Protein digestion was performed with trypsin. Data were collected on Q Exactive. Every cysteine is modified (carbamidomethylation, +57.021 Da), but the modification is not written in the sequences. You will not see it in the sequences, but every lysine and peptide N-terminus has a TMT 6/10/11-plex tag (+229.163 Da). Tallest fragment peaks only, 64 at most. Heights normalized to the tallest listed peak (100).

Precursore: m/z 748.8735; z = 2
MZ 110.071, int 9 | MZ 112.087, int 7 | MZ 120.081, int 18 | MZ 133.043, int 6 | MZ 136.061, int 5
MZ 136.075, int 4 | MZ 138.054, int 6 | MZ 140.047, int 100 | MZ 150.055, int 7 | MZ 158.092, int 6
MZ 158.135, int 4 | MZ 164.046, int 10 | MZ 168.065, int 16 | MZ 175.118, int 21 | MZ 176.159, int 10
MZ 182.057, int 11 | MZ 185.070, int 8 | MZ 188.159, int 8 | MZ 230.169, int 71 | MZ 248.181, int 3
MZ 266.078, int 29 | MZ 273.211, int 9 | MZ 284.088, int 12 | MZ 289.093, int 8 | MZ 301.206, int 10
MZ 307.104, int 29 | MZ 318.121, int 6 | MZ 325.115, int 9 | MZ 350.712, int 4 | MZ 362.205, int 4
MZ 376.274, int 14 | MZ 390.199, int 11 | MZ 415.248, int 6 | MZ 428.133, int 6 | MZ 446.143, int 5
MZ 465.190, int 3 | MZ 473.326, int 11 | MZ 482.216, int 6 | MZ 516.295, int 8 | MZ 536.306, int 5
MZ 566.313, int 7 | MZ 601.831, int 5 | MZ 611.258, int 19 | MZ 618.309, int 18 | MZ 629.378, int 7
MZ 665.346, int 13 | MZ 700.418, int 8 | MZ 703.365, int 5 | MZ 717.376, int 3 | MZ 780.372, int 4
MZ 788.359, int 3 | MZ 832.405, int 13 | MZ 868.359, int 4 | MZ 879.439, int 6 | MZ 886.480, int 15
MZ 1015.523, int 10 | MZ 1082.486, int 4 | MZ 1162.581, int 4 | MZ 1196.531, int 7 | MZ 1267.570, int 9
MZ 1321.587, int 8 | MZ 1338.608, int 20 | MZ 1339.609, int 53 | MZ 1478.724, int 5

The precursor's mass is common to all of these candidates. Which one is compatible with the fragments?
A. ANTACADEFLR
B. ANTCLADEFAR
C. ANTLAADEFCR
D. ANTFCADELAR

ANTLAADEFCR, listed as C. Matched ions (b and y): 6 for A, 6 for B, 14 for C and 6 for D.

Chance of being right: 99%
Labelled peaks: 112.087 imm R-NH3, 120.081 imm F, 133.043 imm C(cam), 158.092 y1-NH3, 175.118 y1, 230.169 tag ion, 273.211 a1, 301.206 b1, 318.121 y2-NH3, 415.248 b2, 465.190 y3-NH3, 482.216 y3, 516.295 b3, 611.258 y4, 629.378 b4, 700.418 b5, 868.359 y7, 886.480 b7, 1015.523 b8, 1082.486 y9, 1162.581 b9, 1196.531 y10